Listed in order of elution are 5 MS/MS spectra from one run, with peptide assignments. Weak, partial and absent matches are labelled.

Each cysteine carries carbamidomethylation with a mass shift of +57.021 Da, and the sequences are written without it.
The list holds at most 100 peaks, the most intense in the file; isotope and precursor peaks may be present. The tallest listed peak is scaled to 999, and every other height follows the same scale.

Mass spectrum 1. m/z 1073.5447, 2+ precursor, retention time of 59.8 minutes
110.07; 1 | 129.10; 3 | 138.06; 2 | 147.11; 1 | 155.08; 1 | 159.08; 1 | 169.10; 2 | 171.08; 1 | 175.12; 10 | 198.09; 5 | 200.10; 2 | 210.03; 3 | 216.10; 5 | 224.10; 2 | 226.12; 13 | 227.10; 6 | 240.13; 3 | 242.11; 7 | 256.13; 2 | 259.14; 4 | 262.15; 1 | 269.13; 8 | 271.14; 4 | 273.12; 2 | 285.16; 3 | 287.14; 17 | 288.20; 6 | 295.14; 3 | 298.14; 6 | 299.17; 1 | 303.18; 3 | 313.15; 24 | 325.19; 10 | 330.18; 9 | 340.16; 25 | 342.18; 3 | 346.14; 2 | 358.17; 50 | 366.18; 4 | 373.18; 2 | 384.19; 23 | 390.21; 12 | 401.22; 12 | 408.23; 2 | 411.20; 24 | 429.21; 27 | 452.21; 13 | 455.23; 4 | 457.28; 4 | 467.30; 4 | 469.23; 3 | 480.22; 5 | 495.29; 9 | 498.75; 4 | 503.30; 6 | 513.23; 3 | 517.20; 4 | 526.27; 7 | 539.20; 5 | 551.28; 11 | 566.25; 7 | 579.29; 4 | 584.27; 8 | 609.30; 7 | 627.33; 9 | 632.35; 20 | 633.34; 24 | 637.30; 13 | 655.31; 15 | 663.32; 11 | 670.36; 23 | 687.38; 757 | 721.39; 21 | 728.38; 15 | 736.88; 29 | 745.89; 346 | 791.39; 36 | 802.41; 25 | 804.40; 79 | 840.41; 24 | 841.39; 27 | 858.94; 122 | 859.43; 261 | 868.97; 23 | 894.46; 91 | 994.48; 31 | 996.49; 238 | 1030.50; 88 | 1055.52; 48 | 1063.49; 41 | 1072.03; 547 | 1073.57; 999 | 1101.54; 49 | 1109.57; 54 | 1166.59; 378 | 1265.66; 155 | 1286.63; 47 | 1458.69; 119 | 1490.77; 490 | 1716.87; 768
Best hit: ASGAAAPEPQVGLHGDPSLSQR at M+1
How sure: 0.99
Other contenders: none found
Elemental formula: C90H145N29O32
Assignments: 1716.87 [y16], 687.38 [y6], 1490.77 [y14], 1166.59 [y11], 745.89 [y14 2+], 859.43 [y8], 996.49 [y9], 1265.66 [y12], 858.94 [y16 2+], 1458.69 [b16], 894.46 [y17 2+], 1109.57 [y10], 358.17 [b5], 429.21 [b6], 802.41 [y7], 340.16 [b5-H2O], 411.20 [b6-H2O], 633.34 [y12 2+], 670.36 [y6-NH3], 632.35 [internal-PQVGLH], 287.14 [b4], 655.31 [b8], 226.12 [internal-PQ], 452.21 [internal-PEPQ], 637.30 [b8-H2O], 390.21 [y3], 401.22 [a6], 551.28 [internal-PEPQV], 325.19 [internal-PQV], 175.12 [y1], 330.18 [a5], 495.29 [internal-PQVGL], 269.13 [b4-H2O], 526.27 [b7], 227.10 [internal-PE], 298.14 [internal-APE], 503.30 [y4], 198.09 [b3-H2O], 216.10 [b3], 259.14 [a4], 271.14 [internal-GAAA], 285.16 [internal-QVG], 240.13 [internal-AAP], 303.18 [y2], 200.10 [internal-GAA], 169.10 [internal-AP], 159.08 [b2], 110.07 [Imm-H]

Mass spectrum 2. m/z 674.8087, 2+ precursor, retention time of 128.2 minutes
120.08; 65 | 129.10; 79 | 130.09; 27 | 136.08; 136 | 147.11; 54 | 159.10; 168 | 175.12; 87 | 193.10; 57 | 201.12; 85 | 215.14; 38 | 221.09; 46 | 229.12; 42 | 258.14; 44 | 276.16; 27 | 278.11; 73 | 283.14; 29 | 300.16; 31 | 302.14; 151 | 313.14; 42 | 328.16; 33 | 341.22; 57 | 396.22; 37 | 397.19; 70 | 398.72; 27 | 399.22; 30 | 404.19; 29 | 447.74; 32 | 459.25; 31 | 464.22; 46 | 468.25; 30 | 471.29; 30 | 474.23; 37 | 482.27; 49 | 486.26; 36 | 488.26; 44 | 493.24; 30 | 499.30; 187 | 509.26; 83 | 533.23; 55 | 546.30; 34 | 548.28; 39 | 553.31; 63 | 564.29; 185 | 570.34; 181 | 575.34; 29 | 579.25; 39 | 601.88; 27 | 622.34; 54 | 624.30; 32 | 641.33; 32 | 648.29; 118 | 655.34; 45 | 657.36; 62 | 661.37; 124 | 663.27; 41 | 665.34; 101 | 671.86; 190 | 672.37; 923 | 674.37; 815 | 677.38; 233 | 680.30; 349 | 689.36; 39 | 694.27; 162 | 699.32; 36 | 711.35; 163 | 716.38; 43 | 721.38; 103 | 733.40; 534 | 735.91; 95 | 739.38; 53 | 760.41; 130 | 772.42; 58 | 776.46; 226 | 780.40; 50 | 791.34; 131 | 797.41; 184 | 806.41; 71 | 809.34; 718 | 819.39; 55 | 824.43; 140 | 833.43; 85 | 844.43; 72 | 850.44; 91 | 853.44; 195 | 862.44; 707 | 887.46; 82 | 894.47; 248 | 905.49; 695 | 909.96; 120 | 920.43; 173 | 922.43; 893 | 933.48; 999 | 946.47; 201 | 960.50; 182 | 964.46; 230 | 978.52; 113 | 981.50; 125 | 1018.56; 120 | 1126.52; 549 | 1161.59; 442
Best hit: GYGFIEFENDR at M+2
How sure: 0.99
Other contenders: none found
Elemental formula: C61H83N15O20
Assignments: 922.43 [y7], 809.34 [y6], 1126.52 [y9], 680.30 [y5], 136.08 [Imm-Y], 791.34 [y6-H2O], 175.12 [y1], 278.11 [b3], 120.08 [Imm-F], 193.10 [a2], 533.23 [y4], 221.09 [b2], 663.27 [y5-NH3], 404.19 [y3]

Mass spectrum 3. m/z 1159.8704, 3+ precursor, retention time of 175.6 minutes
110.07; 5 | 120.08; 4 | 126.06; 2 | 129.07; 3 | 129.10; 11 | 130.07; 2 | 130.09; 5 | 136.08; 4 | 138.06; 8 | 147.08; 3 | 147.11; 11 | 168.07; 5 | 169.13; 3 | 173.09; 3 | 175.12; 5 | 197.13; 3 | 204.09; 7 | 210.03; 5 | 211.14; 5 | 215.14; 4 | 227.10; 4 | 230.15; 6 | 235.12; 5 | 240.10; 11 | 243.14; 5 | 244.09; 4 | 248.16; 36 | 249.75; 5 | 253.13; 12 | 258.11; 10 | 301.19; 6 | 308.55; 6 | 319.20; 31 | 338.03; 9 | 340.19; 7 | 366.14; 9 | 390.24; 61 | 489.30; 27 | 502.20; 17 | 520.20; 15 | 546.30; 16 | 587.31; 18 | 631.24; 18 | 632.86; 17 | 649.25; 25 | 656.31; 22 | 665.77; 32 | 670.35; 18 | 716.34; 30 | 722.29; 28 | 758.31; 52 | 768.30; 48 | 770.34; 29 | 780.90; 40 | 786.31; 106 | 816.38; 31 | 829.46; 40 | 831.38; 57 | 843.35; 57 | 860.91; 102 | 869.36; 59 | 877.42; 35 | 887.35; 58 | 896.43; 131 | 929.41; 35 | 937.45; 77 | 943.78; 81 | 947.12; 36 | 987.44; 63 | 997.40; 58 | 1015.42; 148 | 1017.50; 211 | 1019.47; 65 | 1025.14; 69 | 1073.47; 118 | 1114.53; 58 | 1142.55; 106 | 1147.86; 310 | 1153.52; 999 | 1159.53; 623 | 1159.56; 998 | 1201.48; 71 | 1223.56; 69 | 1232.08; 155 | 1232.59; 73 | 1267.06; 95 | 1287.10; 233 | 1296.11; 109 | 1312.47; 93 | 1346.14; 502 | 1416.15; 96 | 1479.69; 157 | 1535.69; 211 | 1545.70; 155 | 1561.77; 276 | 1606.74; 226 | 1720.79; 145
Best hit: EQFDEHTQGEELLEACGGSEEIRDEVVAATK at M+1
How sure: 0.99
Other contenders: none found
Elemental formula: C144H226N40O58S
Assignments: 1153.52 [precursor-H2O 3+], 1159.53 [precursor 3+], 1346.14 [y25 2+], 1287.10 [y24-NH3 2+], 1017.50 [y19 2+], 1535.69 [b27-NH3 2+], 1015.42 [b8], 896.43 [y17 2+], 786.31 [b6], 860.91 [y16 2+], 1201.48 [b10], 390.24 [y4], 887.35 [b7], 997.40 [b8-H2O], 758.31 [a6], 768.30 [b6-H2O], 780.90 [y15 2+], 248.16 [y2], 665.77 [b11 2+], 319.20 [y3], 770.34 [b13-NH3 2+], 489.30 [y5], 649.25 [b5], 631.24 [b5-H2O], 502.20 [b4-H2O], 520.20 [b4], 240.10 [b2-H2O], 129.10 [y1-H2O], 147.11 [y1], 258.11 [b2], 230.15 [y2-H2O], 301.19 [y3-H2O], 130.09 [y1-NH3], 110.07 [Imm-H], 243.14 [internal-EL], 120.08 [Imm-F], 215.14 [internal-EL-CO], 173.09 [internal-AT]

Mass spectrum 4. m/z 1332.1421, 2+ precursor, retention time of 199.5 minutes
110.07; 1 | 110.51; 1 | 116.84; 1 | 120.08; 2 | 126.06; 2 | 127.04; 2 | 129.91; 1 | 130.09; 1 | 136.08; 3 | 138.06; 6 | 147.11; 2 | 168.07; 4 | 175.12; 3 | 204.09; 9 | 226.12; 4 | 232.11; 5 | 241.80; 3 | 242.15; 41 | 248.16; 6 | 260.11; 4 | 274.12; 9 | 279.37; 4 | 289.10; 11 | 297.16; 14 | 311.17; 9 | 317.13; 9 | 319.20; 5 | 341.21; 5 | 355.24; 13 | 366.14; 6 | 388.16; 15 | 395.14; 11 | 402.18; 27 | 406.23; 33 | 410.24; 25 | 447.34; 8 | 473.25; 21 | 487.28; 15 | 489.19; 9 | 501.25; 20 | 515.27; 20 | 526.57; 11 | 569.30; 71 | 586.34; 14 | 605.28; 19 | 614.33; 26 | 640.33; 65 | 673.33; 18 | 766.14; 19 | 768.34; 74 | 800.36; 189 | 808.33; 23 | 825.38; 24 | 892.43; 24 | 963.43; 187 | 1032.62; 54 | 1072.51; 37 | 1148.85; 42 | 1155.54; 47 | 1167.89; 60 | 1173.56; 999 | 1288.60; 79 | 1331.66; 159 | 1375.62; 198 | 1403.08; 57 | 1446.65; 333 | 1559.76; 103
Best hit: GAIICVGSGASEIASDPLYCAYSATK at M+2
How sure: 0.99
Other contenders: none found
Elemental formula: C114H181N29O40S2
Assignments: 1173.56 [y10], 1446.65 [y13], 1375.62 [y12], 800.36 [y7], 963.43 [y8], 1559.76 [y14], 1288.60 [y11], 768.34 [internal-PLYCAY], 569.30 [y5], 640.33 [y6], 1155.54 [y10-H2O], 242.15 [b3], 406.23 [y4], 614.33 [b6], 515.27 [b5], 487.28 [a5], 586.34 [a6], 355.24 [b4], 395.14 [internal-YCA], 317.13 [internal-CVG], 274.12 [internal-IC], 248.16 [y2], 319.20 [y3], 232.11 [internal-CV-CO], 260.11 [internal-CV], 136.08 [Imm-Y], 147.11 [y1], 130.09 [y1-NH3]

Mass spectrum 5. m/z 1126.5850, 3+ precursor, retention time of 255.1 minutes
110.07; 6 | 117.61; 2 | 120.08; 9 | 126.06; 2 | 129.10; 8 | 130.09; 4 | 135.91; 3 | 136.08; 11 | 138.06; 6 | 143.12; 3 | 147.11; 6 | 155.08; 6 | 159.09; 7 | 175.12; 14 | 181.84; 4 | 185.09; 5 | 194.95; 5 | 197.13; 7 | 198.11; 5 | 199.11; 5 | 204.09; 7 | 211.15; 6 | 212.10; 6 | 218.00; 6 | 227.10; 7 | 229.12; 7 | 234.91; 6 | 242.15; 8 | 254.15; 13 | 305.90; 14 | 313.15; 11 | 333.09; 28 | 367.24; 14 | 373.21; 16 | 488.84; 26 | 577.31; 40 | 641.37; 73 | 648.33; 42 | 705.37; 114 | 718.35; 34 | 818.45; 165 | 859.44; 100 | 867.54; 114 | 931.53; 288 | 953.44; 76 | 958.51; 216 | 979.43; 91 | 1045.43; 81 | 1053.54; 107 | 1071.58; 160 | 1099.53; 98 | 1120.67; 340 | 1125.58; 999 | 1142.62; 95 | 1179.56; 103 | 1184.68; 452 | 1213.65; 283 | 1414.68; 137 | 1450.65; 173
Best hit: YTLTHGSVVIAAITSCTN(deam)TSNPGVILGAAM(ox)LAR at M+1
How sure: 0.40
Other contenders: YTLTHGSVVIAAITSCTNTSN(deam)PGVILGAAM(ox)LAR at M+1 0.30; YTLTHGSVVIAAITSCTNTSNPGVILGAAM(ox)LAR at M+2 0.20
Either deamidation, or the instrument picked a heavier isotope.
Assignments under the best match: 1184.68 [y12], 931.53 [y9], 1213.65 [b12], 958.51 [b9], 818.45 [y8], 1071.58 [b10], 867.54 [y9-CH4SO], 705.37 [y7], 859.44 [b8], 1142.62 [b11], 641.37 [y7-CH4SO], 577.31 [y5], 175.12 [y1], 254.15 [internal-PGV], 136.08 [Imm-Y], 242.15 [internal-LGA], 155.08 [internal-PG], 212.10 [internal-NP], 110.07 [Imm-H]

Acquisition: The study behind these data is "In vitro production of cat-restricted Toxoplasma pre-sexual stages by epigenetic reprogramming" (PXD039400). Species listed for the study: Homo sapiens and Toxoplasma gondii RH. Infected human fibroblasts were lysed in cell lysis buffer. Proteins were stacked on a NuPAGE gel and digested in-gel with trypsin. NanoLC-MS/MS used a 200 cm µPAC column, a 360-min gradient and a Q Exactive HF. Sample conditions: strain: RH AP2XII-1 mAID / AP2XI-2 mAID; material: infected human foreskin fibroblast cells; genotype: AP2XII-1 and AP2XI-2 conditional double knockdown (auxin-inducible degron); treatment: indole-3-acetic acid (AP2 depletion); time: 48 h; medium: DMEM with 10% fetal bovine serum. Proteolysis: trypsin. Acquisition instrument: Q Exactive HF.